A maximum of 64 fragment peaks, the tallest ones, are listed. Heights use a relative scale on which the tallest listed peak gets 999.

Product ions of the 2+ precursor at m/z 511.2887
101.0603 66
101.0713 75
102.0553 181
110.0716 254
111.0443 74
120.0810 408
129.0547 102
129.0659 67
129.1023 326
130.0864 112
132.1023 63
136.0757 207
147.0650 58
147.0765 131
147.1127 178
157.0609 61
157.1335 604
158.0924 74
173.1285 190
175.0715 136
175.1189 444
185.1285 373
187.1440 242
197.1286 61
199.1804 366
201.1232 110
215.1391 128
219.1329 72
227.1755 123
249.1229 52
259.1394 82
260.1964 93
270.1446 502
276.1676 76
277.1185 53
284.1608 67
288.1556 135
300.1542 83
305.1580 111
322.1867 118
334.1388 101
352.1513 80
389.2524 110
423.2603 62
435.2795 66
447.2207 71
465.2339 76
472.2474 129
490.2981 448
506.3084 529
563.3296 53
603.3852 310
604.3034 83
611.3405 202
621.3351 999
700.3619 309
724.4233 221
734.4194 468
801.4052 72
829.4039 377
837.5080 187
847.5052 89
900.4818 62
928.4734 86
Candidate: SSLIN(deam)ALFR [0.99]
PTMs: deamidation on N5
Elemental formula: C46H76N12O14
Error: +2.4 ppm
Explained intensity: 37%
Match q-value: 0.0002
Order not fixed by the main ion series: A6-L7
Explained peaks:
101.0603 66 none
101.0713 75 none
102.0553 181 none
110.0716 254 none
111.0443 74 none
120.0810 408 imm F
129.0547 102 none
129.0659 67 none
129.1023 326 none
130.0864 112 none
132.1023 63 none
136.0757 207 none
147.0650 58 none
147.0765 131 a2
147.1127 178 none
157.0609 61 b2-H2O
157.1335 604 none
158.0924 74 y1-NH3
173.1285 190 none
175.0715 136 b2
175.1189 444 y1
185.1285 373 none
187.1440 242 none
197.1286 61 none
199.1804 366 none
201.1232 110 none
215.1391 128 none
219.1329 72 none
227.1755 123 none
249.1229 52 none
259.1394 82 none
260.1964 93 none
270.1446 502 b3-H2O
276.1676 76 none
277.1185 53 none
284.1608 67 none
288.1556 135 b3
300.1542 83 internal IN(deam)A
305.1580 111 y2-NH3
322.1867 118 y2
334.1388 101 none
352.1513 80 none
389.2524 110 none
423.2603 62 none
435.2795 66 none
447.2207 71 internal N(deam)ALF
465.2339 76 none
472.2474 129 none
490.2981 448 none
506.3084 529 y4
563.3296 53 none
603.3852 310 none
604.3034 83 y5-NH3
611.3405 202 none
621.3351 999 y5
700.3619 309 none
724.4233 221 none
734.4194 468 y6
801.4052 72 none
829.4039 377 none
837.5080 187 none
847.5052 89 y7
900.4818 62 none
928.4734 86 none

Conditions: The analysed material came from Drosophila melanogaster. The proteins were cleaved with trypsin. Spectra were acquired by HCD fragmentation; the instrument was Q Exactive.